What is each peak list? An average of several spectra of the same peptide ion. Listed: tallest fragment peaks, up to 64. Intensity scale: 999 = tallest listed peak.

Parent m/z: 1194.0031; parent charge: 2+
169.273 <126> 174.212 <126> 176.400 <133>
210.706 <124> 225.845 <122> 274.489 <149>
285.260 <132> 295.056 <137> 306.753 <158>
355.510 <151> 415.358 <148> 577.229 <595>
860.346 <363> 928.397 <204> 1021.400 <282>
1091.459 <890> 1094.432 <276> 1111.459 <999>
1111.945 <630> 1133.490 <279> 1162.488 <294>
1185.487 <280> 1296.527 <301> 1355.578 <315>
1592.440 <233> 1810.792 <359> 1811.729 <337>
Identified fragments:
  928.397 y7
  1091.459 y8
  1355.578 y10
  1810.792 y15
  577.229 b5
  860.346 b8
  1133.490 b11
  1296.527 b12
  1111.459 b19^2+
  1185.487 parent-NH3^2+
  1111.945 b19^2+ isotope
Proposed peptide: VTNM[Oxidation]DPADTATYYC[Carbamidomethyl]ARDM[Oxidation]IF
Confidence: 90%
Modified residues: oxidation on M4, carbamidomethylation on C14 and oxidation on M18
Chemical formula: C101H151N25O36S3
Calculated monoisotopic mass: 2385.9916 Da
Bond coverage: 7 of 19

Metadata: Tandem mass spectra were obtained by HCD.